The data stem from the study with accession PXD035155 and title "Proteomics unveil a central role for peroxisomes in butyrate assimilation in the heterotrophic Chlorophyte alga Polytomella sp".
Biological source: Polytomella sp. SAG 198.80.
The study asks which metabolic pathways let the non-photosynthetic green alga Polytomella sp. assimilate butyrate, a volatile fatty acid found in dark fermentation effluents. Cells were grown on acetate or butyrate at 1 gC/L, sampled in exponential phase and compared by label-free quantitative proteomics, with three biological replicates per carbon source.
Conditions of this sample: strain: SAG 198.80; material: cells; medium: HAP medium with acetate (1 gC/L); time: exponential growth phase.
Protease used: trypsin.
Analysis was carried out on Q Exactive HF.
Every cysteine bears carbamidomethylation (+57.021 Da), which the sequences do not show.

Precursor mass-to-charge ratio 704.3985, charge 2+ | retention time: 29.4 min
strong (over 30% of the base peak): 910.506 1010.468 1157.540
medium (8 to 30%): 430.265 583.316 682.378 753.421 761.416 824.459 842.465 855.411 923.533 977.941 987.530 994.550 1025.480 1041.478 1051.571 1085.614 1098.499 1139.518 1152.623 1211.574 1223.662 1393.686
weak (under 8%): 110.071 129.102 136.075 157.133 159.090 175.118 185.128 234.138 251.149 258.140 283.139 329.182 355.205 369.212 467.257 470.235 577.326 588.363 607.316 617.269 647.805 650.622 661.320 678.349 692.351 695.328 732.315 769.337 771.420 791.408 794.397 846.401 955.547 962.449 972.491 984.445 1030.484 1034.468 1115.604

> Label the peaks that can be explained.
* 110.071 = imm. H
* 129.102 = y1-H2O
* 157.133 = a2
* 185.128 = b2
* 329.182 = int(TGAV)
* 355.205 = y3
* 467.257 = b6-H2O
* 470.235 = y4
* 583.316 = y5
* 682.378 = y6
* 753.421 = y7
* 824.459 = y8
* 923.533 = y9
* 994.550 = y10
* 1051.571 = y11
* 1152.623 = y12
* 1223.662 = y13

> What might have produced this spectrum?
AIATGAVAAVIDHAK (firm, 99%)